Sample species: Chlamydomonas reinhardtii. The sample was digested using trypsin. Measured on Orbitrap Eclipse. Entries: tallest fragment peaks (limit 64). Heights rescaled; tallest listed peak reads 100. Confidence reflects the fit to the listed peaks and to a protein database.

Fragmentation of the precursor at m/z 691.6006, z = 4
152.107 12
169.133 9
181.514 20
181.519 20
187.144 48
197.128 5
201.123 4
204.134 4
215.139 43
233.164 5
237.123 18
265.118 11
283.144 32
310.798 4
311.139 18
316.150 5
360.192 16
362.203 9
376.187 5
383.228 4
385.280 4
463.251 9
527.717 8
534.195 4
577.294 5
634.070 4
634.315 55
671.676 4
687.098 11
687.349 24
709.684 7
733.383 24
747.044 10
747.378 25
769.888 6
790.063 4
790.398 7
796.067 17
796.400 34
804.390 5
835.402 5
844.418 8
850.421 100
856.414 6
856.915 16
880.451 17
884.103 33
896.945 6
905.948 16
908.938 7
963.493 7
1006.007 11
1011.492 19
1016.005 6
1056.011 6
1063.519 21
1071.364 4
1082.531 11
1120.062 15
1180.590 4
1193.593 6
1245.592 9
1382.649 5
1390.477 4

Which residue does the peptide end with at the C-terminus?
Lysine (K)

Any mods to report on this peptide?
None to report.

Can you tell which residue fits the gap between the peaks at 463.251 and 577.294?
Gap 114.043: asparagine (N), residue mass 114.043.

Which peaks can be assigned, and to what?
[(204.134, "y2"), (362.203, "y4"), (463.251, "y5"), (577.294, "y6"), (634.315, "y7"), (733.383, "y8"), (880.451, "y9"), (1011.492, "y10"), (1082.531, "y11"), (1245.592, "y12"), (1382.649, "y13"), (856.414, "y16++"), (905.948, "y17++"), (1006.007, "y19++"), (1063.519, "y20++"), (1120.062, "y21++"), (747.044, "y21+++"), (1193.593, "y22++"), (796.067, "y22+++"), (850.421, "y23+++"), (884.103, "y24+++"), (215.139, "b2"), (1016.005, "b17++"), (804.390, "y15-NH3++"), (896.945, "y17-H2O++"), (197.128, "b2-H2O"), (360.192, "b3-H2O"), (187.144, "a2"), (687.098, "p-H2O++++"), (687.349, "p-NH3++++"), (201.123, "internal SL"), (237.123, "internal TY-CO"), (265.118, "internal TY"), (283.144, "internal YF-CO"), (311.139, "internal YF"), (316.150, "internal LDS"), (376.187, "internal FLD"), (747.378, "y21+++ isotope"), (796.400, "y22+++ isotope")]

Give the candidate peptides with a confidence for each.
1. LTYFLDSLVSNKHYAMFVGNTGTGK | high

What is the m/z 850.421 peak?
At m/z 850.421: y23+++, corresponding to the last 23 residues (YFLDSLVSNKHYAMFVGNTGTGK), charge 3+.